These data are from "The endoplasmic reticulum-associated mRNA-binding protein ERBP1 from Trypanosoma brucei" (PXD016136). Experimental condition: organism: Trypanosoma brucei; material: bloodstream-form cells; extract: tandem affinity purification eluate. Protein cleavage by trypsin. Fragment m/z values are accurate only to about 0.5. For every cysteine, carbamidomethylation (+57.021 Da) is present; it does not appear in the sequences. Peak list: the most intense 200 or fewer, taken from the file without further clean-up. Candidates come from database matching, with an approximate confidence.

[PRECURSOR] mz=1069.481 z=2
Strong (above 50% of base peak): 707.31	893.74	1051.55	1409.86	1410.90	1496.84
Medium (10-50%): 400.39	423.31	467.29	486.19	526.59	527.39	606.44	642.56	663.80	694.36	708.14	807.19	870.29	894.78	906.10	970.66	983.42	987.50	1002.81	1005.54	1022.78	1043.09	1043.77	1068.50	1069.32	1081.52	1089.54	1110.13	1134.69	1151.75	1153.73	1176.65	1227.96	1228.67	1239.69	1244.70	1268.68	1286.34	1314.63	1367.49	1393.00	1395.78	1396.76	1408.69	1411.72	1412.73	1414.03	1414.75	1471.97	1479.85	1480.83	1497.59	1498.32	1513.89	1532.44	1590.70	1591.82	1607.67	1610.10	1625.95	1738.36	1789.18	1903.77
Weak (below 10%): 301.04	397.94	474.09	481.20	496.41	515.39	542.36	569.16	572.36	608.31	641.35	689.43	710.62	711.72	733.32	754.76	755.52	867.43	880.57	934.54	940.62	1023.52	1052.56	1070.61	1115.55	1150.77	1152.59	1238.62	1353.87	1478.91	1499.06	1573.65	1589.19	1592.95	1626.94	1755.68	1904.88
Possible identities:
1) VDNALQSGN[Deamidated]SQESVTEQDSK selected as M+1 | moderate
2) VDNALQSGN[Deamidated]SQESVTEQ[Deamidated]DSK | very low
Either deamidation, or the instrument picked a heavier isotope.
Measured neutral mass: 2136.947 Da (M+1 peak)
Assigned peaks (first sequence): 606.44 -> y5, 707.31 -> y6, 893.74 -> y8, 1022.78 -> y9, 1150.77 -> y10, 1409.86 -> y13, 1496.84 -> y14, 400.39 -> b4, 641.35 -> b6, 987.50 -> b10, 1115.55 -> b11, 1244.70 -> b12, 1903.77 -> b18, 689.43 -> y6-H2O, 1005.54 -> y9-NH3, 1478.91 -> y14-H2O, 1479.85 -> y14-NH3, 496.41 -> b5-NH3, 710.62 -> b7-H2O, 1314.63 -> b13-NH3, 1412.73 -> b14-H2O, 1513.89 -> b15-H2O, 708.14 -> y6 isotope, 894.78 -> y8 isotope, 1410.90 -> y13 isotope, 1480.83 -> y14-NH3 isotope